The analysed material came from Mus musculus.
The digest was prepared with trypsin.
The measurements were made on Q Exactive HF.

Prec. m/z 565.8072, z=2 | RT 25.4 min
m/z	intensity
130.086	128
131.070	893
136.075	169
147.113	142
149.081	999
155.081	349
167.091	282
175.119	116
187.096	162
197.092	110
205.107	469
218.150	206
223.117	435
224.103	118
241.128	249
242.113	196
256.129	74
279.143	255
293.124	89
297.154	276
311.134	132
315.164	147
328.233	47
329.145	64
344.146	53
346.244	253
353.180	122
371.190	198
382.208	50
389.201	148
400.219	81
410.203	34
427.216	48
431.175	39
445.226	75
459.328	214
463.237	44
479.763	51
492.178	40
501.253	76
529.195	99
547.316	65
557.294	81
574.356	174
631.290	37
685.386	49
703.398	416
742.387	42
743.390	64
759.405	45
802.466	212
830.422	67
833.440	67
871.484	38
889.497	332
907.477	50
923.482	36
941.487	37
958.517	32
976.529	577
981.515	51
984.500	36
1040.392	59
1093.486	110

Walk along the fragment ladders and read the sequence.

For precursor m/z 565.8072 and charge 2+: neutral mass 1129.600 Da.

From a start of water plus a proton (19.018), the y ions read from the C-terminal end:
y1 147.113: +128.095 = K
y2 218.150: +71.037 = A
y3 346.244: +128.094 = K
y4 459.328: +113.084 = L/I
y5 574.356: +115.028 = D
y6 703.398: +129.042 = E
y7 802.466: +99.068 = V
y8 889.497: +87.031 = S
y9 976.529: +87.032 = S
Beyond the last y ion, up to the whole peptide (MH+): 154.08 = a gap, perhaps G + P

For the b series, read from the N-terminus and start from a proton (1.007):
b2 155.081: +154.074 = a gap, perhaps G + P
b3 242.113: +87.032 = S
b4 329.145: +87.032 = S
b? 984.500: +655.355 = a gap, not read here
From the end of the b ladder to the whole peptide (MH+, less water): 128.10 = K

Sequence with mass gaps: <gap 154.074>SSVEDLKAK. L stands for leucine or isoleucine, which have the same mass.

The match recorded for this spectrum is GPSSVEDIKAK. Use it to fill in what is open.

The gap of 154.074 is GP, calculated 154.074.
Whole peptide: calculated 1129.598 Da, measured 1129.600.

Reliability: confident
Fragment assignments: 130.086 is y1-17, 147.113 is y1, 155.081 is b2, 218.150 is y2, 224.103 is b3-18, 242.113 is b3, 311.134 is b4-18, 328.233 is y3-18, 329.145 is b4, 344.146 is internal VED, 346.244 is y3, 371.190 is internal PSSV, 410.203 is b5-18, 431.175 is internal SVED, 459.328 is y4, 479.763 is y9-18^2, 557.294 is precursor-17^2, 574.356 is y5, 685.386 is y6-18, 703.398 is y6, 802.466 is y7, 871.484 is y8-18, 889.497 is y8, 958.517 is y9-18, 976.529 is y9, 984.500 is b10